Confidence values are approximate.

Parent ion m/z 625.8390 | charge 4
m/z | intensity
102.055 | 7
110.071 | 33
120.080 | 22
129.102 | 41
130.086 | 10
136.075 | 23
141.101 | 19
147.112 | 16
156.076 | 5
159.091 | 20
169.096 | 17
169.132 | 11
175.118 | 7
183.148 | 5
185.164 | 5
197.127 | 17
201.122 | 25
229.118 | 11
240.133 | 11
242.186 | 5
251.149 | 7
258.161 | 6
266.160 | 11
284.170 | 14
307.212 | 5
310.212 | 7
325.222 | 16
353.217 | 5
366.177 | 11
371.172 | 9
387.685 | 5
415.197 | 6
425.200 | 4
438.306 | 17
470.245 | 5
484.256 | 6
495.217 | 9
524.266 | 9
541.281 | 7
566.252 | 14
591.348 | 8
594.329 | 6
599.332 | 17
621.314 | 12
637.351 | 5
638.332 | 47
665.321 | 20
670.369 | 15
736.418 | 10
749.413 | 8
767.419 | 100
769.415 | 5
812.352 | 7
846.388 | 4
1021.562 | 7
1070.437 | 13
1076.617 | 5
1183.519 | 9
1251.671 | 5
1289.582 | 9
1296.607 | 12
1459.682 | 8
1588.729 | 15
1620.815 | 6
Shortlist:
1. DLHEAVM[+15.9949]EEIIKPVIPAAMLHK	99%
PTMs: oxidation on M7
Calculated mass: 2499.3229 Da
Precursor error: +1.6 ppm
Intensity explained: 68%
Cleavages seen: 16 of 21
Observed mass: 2499.327 Da
Labelled peaks: 102.055: imm E, 110.071: imm H, 129.102: y1-18, 130.086: y1-17, 141.101: internal PA-28, 147.112: y1, 169.096: internal PA, 169.132: internal PV-28, 197.127: internal PV, 201.122: a2, 229.118: b2, 240.133: internal PAA, 242.186: internal IK, 251.149: internal LH, 266.160: y2-18, 284.170: y2, 310.212: internal PVI, 325.222: internal KPV, 353.217: internal IPAA, 366.177: b3, 371.172: internal PAAM, 438.306: internal IKPV, 484.256: internal PAAML, 495.217: b4, 566.252: b5, 599.332: y5, 621.314: internal PAAMLH, 665.321: b6, 670.369: y6, 767.419: y7, 812.352: b7, 1070.437: b9, 1076.617: y10, 1183.519: b10, 1296.607: b11, 1620.815: b14

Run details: Digested with trypsin. Data acquired on Q Exactive. These are deconvoluted peaks, so an ion of higher charge, the precursor included, can appear at its 1+ m/z.